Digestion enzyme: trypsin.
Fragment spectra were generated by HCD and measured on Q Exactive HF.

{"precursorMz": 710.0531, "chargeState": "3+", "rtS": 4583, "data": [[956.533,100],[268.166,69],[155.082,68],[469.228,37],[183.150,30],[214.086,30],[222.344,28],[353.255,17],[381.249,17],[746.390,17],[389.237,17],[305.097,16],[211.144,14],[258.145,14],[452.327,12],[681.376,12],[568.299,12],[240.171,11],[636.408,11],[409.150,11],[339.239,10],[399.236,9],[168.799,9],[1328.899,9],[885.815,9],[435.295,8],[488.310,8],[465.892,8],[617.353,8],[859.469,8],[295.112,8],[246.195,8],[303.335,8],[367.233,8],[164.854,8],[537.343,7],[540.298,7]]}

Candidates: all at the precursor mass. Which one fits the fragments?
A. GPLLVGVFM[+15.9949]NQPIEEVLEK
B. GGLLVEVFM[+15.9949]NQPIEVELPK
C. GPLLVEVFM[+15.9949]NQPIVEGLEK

Selected: A, GPLLVGVFM[+15.9949]NQPIEEVLEK. Matched b and y fragment ions: 11 for A, 0 for B and 4 for C.

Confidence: 99%
Assigned peaks: 155.082 = b2, 183.150 = internal-PL-CO, 211.144 = internal-PL, 240.171 = a3, 258.145 = y2-H2O, 268.166 = b3, 295.112 = internal-FM[+15.9949], 353.255 = a4, 381.249 = b4, 389.237 = y3, 469.228 = internal-PIEE, 488.310 = y4, 537.343 = b6, 568.299 = internal-PIEEV, 617.353 = y5, 636.408 = b7, 746.390 = y6, 859.469 = y7, 956.533 = y8